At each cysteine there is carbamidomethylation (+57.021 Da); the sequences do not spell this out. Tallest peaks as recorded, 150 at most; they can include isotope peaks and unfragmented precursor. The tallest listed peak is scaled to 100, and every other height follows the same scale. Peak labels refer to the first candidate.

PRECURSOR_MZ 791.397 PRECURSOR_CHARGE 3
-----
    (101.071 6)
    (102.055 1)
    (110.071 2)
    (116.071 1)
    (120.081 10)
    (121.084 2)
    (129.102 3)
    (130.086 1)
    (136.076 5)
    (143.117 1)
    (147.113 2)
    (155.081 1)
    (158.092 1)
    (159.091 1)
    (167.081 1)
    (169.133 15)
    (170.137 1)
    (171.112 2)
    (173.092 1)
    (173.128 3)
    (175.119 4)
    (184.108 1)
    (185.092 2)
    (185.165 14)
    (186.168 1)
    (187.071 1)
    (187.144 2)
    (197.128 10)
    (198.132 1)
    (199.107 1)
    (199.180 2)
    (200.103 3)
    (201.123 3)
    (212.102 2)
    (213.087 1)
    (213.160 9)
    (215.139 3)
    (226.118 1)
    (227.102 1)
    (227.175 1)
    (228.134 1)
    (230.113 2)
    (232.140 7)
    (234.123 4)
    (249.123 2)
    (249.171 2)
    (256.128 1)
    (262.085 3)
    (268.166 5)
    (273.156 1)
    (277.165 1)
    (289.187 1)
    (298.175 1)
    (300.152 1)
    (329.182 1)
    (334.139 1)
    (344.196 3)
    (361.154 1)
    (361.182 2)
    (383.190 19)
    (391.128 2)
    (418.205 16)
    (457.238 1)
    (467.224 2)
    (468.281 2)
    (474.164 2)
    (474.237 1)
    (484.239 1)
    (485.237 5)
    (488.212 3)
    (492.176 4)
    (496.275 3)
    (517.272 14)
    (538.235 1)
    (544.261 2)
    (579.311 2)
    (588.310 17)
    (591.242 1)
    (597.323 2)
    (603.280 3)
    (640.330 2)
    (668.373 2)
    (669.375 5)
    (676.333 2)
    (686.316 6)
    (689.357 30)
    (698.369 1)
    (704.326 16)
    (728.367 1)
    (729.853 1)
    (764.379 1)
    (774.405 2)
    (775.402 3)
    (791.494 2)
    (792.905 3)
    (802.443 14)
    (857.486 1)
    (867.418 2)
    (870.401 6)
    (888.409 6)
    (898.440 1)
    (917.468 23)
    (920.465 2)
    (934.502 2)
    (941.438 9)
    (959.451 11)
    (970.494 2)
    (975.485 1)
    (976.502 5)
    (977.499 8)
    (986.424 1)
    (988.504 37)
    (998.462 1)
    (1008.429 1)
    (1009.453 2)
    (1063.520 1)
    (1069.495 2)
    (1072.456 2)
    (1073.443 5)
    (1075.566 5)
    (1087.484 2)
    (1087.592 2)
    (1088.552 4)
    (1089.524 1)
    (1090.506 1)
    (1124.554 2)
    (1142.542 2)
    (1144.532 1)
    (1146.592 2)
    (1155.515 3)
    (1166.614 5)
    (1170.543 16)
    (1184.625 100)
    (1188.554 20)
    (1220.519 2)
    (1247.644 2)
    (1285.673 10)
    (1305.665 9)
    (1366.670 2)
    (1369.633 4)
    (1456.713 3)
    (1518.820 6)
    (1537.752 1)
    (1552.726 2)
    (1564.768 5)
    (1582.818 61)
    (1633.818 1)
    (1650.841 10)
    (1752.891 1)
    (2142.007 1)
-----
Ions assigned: 175.119 = y(1) +R, 232.140 = y(2) +G, 361.182 = y(3) +E, 418.205 = y(4) +G, 517.272 = y(5) +V, 588.310 = y(6) +A, 689.357 = y(7) +T, 802.443 = y(8) +L, 917.468 = y(9) +D, 988.504 = y(10) +A, 1184.625 = y(12) +PV, 1285.673 = y(13) +T, 213.160 = b(2) +IV, 474.237 = b(5) +GGM(+15.99), 603.280 = b(6) +E, 704.326 = b(7) +T, 888.409 = b(9) +PS, 959.451 = b(10) +A, 1188.554 = b(12) +QT, 158.092 = y(1)-NH3, 970.494 = y(10)-H2O, 1166.614 = y(12)-H2O, 698.369 = y(14)-H2O^2, 1650.841 = y(17)-H2O, 2142.007 = y(22)-H2O, 640.330 = b(7)-CH4SO, 686.316 = b(7)-H2O, 870.401 = b(9)-H2O, 941.438 = b(10)-H2O, 1069.495 = b(11)-H2O, 1124.554 = b(12)-CH4SO, 1170.543 = b(12)-H2O, 1366.670 = b(14)-H2O, 1552.726 = b(16)-H2O, 185.165 = a(2), 676.333 = a(7), 143.117 = internal VA-CO, 155.081 = internal TA-H2O, 167.081 = internal PS-H2O, 169.133 = internal PV-CO, 171.112 = internal VA, 173.092 = internal TA, 185.092 = internal PS, 187.071 = internal AD, 187.144 = internal LT-CO, 197.128 = internal PV, 199.107 = internal TP, 200.103 = internal AQ, 212.102 = internal QT-H2O, 215.139 = internal LT, 228.134 = internal AVG, 230.113 = internal QT, 256.128 = internal PSA, 262.085 = internal GGM(+15.99), 268.166 = internal PVA, 298.175 = internal TPV, 329.182 = internal TAVG, 361.154 = internal VGGM(+15.99), 383.190 = internal PVAD, 391.128 = internal GGM(+15.99)E, 485.237 = internal PSAQT, 496.275 = internal PVADL, 597.323 = internal PVADLT, 101.071 = imm. Q, 102.055 = imm. E, 170.137 = internal PV-CO M+1, 186.168 = a(2) M+1, 198.132 = internal PV M+1
Top hit: IVGGM(+15.99)ETPSAQTPVADLTAVGEGR
Certainty: confident, 99%
Molecular formula: C99H166N28O37S; Calculated mass: 2371.1689 Da; Backbone bonds with an ion: 18 of 23; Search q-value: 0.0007; Measured neutral mass: 2371.169 Da; Order taken from the database: I1-V2, G3-M5, P8-S9, P13-V14

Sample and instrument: organism=Nicotiana benthamiana. The study isolates plant Cajal bodies from Nicotiana benthamiana leaves by fluorescence-activated nuclei and particle sorting of coilin-GFP-labelled particles and profiles them by label-free proteomics against nuclear input and negative-control samples. TurboID proximity labelling with Cajal body proteins as baits, against free TurboID, complements the isolated proteome. The deposited runs are search-engine peak list partitions, each pooling spectra from all samples of one experiment. Conditions of this sample: material: leaf nuclear fractions and isolated Cajal bodies; extract: fluorescence-activated sorted nuclei and particles, crosslink reversed; method: label-free, Orbitrap Exploris 480, top20 HCD; pooled peak list. The proteins underwent trypsin digestion. Where isotope peaks gave a fragment's charge, it was converted to its singly charged m/z.